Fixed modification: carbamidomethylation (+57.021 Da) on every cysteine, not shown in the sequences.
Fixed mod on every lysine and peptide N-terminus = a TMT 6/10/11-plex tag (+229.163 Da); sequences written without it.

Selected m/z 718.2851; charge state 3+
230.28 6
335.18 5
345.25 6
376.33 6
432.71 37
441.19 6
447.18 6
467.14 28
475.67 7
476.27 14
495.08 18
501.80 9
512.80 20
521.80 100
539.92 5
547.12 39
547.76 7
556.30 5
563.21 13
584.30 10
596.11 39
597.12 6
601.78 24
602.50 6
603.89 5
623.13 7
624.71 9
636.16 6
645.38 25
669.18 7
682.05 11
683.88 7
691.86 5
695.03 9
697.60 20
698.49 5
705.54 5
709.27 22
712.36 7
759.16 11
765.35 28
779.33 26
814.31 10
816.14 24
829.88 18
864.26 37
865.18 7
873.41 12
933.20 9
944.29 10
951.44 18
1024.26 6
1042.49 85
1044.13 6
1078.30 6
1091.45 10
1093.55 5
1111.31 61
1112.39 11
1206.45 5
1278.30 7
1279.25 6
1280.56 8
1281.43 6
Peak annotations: 335.18 [y2], 432.71 [b5 2+], 476.27 [b6 2+], 495.08 [y3], 512.80 [y8-H2O 2+], 521.80 [y8 2+], 547.12 [b7-H2O 2+], 556.30 [b7 2+], 596.11 [y4], 597.12 [y4 13C], 601.78 [y9 2+], 636.16 [b3], 645.38 [y10 2+], 669.18 [b9 2+], 695.03 [y11 2+], 697.60 [b10 2+], 759.16 [y5], 765.35 [b4], 779.33 [b11 2+], 816.14 [y6], 829.88 [b12 2+], 864.26 [b5], 865.18 [b5 13C], 873.41 [y14-H2O 2+], 933.20 [b6-H2O], 951.44 [b6], 1024.26 [y8-H2O], 1042.49 [y8], 1111.31 [b7], 1112.39 [b7 13C]
Candidate: CDMEVSCPEGYTCCR
Match confidence: confident, 99%
Other candidates: none
Mods: only the fixed ones
Formula: C81[13C]4H134N23[15N]O31S5
Precursor error: -0.9 ppm
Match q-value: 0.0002
From protein: Progranulin (Grn, P28798)
Species: Mus musculus

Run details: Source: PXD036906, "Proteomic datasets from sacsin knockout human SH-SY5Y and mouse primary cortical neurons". Derived from Mus musculus. The digesting enzyme was trypsin. Fragmentation mode: CID. Fragments were measured at unit resolution, so match them within 0.5 m/z.